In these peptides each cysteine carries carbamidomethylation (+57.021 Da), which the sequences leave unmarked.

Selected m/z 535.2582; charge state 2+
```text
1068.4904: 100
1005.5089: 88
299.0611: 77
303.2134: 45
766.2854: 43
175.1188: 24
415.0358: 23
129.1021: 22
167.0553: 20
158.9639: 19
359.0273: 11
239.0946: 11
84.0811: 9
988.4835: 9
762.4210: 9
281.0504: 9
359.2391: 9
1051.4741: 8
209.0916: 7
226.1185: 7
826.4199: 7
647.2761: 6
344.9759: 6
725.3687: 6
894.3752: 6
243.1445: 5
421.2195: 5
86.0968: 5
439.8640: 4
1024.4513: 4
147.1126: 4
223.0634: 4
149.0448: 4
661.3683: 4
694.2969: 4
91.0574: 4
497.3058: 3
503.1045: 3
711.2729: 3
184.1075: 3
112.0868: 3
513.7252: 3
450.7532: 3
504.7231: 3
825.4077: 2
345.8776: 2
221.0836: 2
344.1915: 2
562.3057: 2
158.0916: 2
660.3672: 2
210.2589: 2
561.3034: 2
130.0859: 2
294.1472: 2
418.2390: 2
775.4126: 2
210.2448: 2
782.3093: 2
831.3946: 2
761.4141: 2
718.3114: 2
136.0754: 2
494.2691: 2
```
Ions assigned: 175.1188 -> y1 +R, 359.2391 -> y3 +AI, 711.2729 -> b5, 782.3093 -> b6 +A, 158.0916 -> y1-NH3, 647.2761 -> b5-CH4SO, 718.3114 -> b6-CH4SO, 831.3946 -> b7-CH4SO, 421.2195 -> a3, 86.0968 -> imm(L/I), 112.0868 -> imm(R-NH3), 136.0754 -> imm(Y)
Match: REYM(ox)DAIR
Match confidence: 90%
Other candidates: -
PTMs: oxidation on M4
Calculated mass: 1068.5022 Da
Precursor error: -0.4 ppm
Explained intensity: 9%
Bond coverage: 3 of 7
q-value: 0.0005
Source protein: Putative membrane protein (NCAV_0243, A0A2K5AP76)
Protein positions: 96-103
Taxon: Candidatus Nitrosocaldus
Neutral mass: 1068.502 Da
Residues whose order the peaks leave open: R1-D5

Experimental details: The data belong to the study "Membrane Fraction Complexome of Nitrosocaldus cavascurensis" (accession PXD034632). Species of origin: Candidatus Nitrosocaldus cavascurensis. Sample details: material: cell membrane fraction; medium: freshwater medium with 1 mM ammonium chloride and 1 mM pyruvate; setting: bioreactor batch culture at 68 °C, pH 7.0; extract: n-dodecyl-beta-D-maltoside solubilized membrane proteins, blue-native PAGE gel bands. Digestion was done with trypsin. Data acquired on Q Exactive HF. The software merged each recognised isotope cluster into one peak at charge 1.